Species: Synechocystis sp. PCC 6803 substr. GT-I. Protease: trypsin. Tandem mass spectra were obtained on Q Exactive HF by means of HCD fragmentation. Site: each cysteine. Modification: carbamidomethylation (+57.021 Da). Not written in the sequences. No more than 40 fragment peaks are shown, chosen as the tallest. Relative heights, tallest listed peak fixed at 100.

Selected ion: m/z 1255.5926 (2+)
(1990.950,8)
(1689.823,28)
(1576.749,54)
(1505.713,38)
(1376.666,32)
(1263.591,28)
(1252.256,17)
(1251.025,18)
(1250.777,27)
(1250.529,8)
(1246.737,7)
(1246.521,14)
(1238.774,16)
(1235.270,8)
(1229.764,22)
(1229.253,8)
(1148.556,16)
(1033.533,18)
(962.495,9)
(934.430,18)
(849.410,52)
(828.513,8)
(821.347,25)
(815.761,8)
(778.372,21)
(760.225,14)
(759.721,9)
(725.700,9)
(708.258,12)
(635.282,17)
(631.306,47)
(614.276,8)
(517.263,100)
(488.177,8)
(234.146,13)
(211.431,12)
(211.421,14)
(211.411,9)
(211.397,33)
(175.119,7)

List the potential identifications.
LGYWDDAIAELDDAIAFNPGESK, very strong, 99%

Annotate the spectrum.
234.146  y2
488.177  internal-WDDA
517.263  y5
614.276  y6-17
631.306  y6
635.282  b5
778.372  y7
821.347  b7
849.410  y8
934.430  b8
962.495  y9
1033.533  y10
1148.556  y11
1263.591  y12
1376.666  y13
1505.713  y14
1576.749  y15
1689.823  y16

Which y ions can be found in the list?
y2, y5, y6, y7, y8, y9, y10, y11, y12, y13, y14, y15 and y16.

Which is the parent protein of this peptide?
Slr1809 protein (slr1809, P73692), residues 66 to 88.

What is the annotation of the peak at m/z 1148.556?
The identity of the m/z 1148.556 peak is y11: the last 11 residues (DAIAFNPGESK), charge 1+.

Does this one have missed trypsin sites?
Count: 0.